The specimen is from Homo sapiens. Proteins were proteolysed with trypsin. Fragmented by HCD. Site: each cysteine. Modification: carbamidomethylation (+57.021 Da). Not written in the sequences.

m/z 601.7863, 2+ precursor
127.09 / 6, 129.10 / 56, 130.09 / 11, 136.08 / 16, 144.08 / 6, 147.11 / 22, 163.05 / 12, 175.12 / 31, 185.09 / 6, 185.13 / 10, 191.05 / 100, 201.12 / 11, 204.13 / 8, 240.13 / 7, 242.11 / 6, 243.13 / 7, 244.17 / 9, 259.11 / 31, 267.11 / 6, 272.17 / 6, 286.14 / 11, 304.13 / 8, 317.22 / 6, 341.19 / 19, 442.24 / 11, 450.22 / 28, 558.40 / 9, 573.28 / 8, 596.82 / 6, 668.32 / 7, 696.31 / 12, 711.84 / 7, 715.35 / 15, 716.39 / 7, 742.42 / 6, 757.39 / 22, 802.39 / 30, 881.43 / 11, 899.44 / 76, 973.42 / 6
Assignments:
mz,ion
147.11,y1
204.13,y2
341.19,y3
442.24,y4
715.35,y6
802.39,y7
899.44,y8
450.22,y8²⁺
191.05,b1
304.13,b2
129.10,y1-H2O
130.09,y1-NH3
881.43,y8-H2O
240.13,b2-CH4SO
163.05,a1
185.09,int. PS
201.12,int. SL
696.31,int. PSLCTH
Proposed peptides:
  [Carbamyl]-M[Oxidation]IPSLCTHGK | 99%
Elemental formula: C49H83N15O16S2
Calculated monoisotopic mass: 1201.5584 Da
Explained intensity: 66%
Protein's organism: Homo sapiens
Precursor neutral mass: 1201.558 Da
Residues whose order the peaks leave open: L5-C6